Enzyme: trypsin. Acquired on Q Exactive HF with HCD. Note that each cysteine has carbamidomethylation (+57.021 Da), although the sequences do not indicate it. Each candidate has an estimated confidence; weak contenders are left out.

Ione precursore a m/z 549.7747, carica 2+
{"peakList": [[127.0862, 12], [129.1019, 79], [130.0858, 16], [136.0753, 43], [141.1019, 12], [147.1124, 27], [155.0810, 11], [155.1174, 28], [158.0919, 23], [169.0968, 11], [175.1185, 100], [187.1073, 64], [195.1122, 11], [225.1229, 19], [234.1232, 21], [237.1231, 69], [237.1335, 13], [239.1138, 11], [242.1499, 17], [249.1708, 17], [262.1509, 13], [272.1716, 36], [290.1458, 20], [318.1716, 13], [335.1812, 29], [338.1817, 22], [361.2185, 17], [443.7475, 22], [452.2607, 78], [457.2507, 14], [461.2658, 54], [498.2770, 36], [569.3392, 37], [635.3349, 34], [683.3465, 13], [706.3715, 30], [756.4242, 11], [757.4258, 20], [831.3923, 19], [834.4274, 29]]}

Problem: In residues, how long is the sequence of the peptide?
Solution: 9 residues in total.

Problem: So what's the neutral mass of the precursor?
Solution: Applying (m/z − 1.00728) × 2 yields 1097.535 Da.

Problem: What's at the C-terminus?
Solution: Arginine, R.

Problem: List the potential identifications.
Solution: TYQAHHVSR, probability 99%

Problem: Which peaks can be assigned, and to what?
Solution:
  136.08 Imm-Y
  158.09 y1-NH3
  175.12 y1
  237.12 a2
  262.15 y2
  318.17 y5^2+
  361.22 y3
  498.28 y4
  635.33 y5
  706.37 y6
  834.43 y7

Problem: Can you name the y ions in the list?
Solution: y1, y2, y3, y4, y5, y6 and y7.

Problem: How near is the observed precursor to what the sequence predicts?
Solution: Compared with the calculated m/z (549.7756), the error amounts to -1.6 ppm.